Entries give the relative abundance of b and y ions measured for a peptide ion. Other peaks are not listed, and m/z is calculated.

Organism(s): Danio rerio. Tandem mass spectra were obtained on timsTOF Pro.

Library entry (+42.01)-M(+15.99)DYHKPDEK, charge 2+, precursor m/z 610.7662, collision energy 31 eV
276.155 | 775 <y2>
305.080 | 469 <b2>
391.182 | 877 <y3>
488.235 | 898 <y4>
605.202 | 1000 <b4>
616.330 | 755 <y5>
733.297 | 449 <b5>
753.389 | 1000 <y6>
945.377 | 184 <b7>
1031.479 | 653 <y8>

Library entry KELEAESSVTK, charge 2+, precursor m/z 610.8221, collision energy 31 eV
248.160 | 299 <y2>
258.145 | 507 <b2>
371.229 | 269 <b3>
521.293 | 418 <y5>
721.373 | 179 <y7>
787.383 | 358 <b7>
850.415 | 164 <y8>
963.499 | 179 <y9>
973.484 | 1000 <b9>
1092.542 | 806 <y10>

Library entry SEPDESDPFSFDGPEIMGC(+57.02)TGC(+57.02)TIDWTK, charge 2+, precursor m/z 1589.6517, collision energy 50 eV
434.240 | 1000 <y3>
549.267 | 172 <y4>
760.263 | 484 <b7>
1004.384 | 484 <b9>
1091.416 | 562 <b10>
1298.550 | 625 <y11>

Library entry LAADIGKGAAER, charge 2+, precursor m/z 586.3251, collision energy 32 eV
256.166 | 93 <b3>
304.162 | 26 <y2>
371.193 | 714 <b4>
375.199 | 173 <y3>
446.236 | 49 <y4>
484.277 | 160 <b5>
503.257 | 358 <y5>
541.298 | 67 <b6>
631.352 | 304 <y6>
669.393 | 70 <b7>
688.374 | 1000 <y7>
726.414 | 23 <b8>
797.452 | 49 <b9>
801.458 | 258 <y8>
868.489 | 23 <b10>
916.485 | 245 <y9>
987.522 | 191 <y10>
997.531 | 85 <b11>
1058.559 | 28 <y11>